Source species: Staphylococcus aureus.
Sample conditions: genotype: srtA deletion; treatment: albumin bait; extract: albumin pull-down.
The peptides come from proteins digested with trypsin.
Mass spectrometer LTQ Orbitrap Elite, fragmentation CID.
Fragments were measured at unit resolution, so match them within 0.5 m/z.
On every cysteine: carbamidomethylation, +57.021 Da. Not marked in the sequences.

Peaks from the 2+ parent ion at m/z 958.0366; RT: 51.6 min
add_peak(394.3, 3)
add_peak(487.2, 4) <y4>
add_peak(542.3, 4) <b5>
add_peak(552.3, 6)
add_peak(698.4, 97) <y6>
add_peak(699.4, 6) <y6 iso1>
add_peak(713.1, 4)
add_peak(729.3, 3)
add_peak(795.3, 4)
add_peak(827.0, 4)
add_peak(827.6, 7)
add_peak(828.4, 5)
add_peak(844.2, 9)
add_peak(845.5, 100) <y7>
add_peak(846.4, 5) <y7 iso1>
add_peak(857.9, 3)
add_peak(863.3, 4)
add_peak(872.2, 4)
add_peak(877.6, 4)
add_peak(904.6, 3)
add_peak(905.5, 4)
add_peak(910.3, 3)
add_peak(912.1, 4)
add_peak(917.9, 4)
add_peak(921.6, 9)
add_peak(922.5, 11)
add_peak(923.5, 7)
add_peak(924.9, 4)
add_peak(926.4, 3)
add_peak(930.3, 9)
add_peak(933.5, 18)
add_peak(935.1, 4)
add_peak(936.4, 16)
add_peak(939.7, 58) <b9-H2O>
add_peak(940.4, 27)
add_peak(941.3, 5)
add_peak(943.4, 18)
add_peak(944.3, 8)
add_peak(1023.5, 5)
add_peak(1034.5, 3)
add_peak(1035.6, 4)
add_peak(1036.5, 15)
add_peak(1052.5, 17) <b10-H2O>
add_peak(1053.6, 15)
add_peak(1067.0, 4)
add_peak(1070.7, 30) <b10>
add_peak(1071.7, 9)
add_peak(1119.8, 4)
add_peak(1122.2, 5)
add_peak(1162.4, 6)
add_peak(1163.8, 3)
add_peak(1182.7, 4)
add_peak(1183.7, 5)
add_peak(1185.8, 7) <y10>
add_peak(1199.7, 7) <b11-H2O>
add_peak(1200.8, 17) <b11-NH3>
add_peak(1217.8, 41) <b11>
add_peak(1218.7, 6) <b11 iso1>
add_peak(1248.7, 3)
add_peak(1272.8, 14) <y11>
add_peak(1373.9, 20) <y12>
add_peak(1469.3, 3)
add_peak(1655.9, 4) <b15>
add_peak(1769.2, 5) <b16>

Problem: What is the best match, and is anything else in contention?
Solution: SLNNLTSNLIFPNQVLK (high, 99%)

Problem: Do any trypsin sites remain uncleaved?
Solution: Zero missed sites.